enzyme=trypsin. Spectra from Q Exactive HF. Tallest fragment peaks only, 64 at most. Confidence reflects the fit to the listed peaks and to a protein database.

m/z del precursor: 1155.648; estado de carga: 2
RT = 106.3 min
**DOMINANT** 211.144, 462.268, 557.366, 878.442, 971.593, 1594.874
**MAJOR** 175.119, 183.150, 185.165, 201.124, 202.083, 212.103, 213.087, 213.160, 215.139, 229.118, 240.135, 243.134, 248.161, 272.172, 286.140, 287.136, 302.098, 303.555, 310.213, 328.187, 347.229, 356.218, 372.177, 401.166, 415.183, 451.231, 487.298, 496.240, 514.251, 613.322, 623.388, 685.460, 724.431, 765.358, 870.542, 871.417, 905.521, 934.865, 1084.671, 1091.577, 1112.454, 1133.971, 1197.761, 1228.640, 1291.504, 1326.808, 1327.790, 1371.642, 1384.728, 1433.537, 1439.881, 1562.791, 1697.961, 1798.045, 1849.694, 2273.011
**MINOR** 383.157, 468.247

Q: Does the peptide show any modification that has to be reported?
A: Yes. Present: deamidation on N4.

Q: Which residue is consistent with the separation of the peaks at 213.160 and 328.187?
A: Spacing 115.027 -> aspartate (D), residue mass 115.027.

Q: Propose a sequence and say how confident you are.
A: VLDN(deam)AVEELELITGQKPLVTK, high

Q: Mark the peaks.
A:
248.16	y2
347.23	y3
557.37	y5
685.46	y6
870.54	y8
971.59	y9
1084.67	y10
1197.76	y11
1326.81	y12
1439.88	y13
1697.96	y15
213.16	b2
328.19	b3
514.25	b5
613.32	b6
871.42	b8
496.24	b5-18
185.17	a2
286.14	N(deam)AV internal
287.14	TGQ internal
302.10	DN(deam)A internal
310.21	PLV internal
356.22	LEL internal
372.18	EEL internal
401.17	DN(deam)AV internal
415.18	LDN(deam)A internal